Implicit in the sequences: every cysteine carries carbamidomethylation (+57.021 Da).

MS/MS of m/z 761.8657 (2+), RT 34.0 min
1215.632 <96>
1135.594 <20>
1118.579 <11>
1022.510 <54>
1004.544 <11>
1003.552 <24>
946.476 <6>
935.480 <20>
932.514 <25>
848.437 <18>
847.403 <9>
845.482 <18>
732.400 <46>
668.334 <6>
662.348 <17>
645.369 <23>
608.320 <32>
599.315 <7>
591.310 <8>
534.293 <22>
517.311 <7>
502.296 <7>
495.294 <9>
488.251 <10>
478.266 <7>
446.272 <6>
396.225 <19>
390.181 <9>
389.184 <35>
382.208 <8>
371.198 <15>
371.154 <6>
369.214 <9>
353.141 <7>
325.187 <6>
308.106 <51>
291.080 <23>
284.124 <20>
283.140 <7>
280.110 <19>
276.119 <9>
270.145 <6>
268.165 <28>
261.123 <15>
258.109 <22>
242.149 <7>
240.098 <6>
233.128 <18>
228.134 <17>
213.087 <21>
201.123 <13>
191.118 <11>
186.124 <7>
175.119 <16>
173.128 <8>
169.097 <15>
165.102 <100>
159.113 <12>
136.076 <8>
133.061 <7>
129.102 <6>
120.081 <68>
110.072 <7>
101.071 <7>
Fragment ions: 175.119 [y1+] | 446.272 [y4+] | 517.311 [y5+] | 645.369 [y7+] | 732.400 [y8+] | 845.482 [y9+] | 932.514 [y10+] | 1003.552 [y11+] | 1118.579 [y12+] | 1215.632 [y13+] | 608.320 [y13++] | 308.106 [b2+] | 599.315 [y13-H2O++] | 280.110 [a2+] | 284.124 [internal-PDA] | 371.154 [internal-PDAS] | 120.081 [F immonium]
Top candidate: FCPDASLSGAAGTLR, 99%
Molecular formula: C64H103N19O22S | Matched intensity: 40% | Bonds covered: 10 of 14 | Observed mass: 1521.717 Da | Order taken from the database: F1-C2, G9-A10, G12-L14

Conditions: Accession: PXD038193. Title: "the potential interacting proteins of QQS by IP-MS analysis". In terms of species, the sample is from Arabidopsis thaliana. Sample conditions: material: anthers; time: flower stage 12-15; genotype: QQS overexpression (35S:QQS-Flag); extract: anti-FLAG immunoprecipitation. Enzyme used for proteolysis: trypsin. Run on LTQ, fragmented with HCD.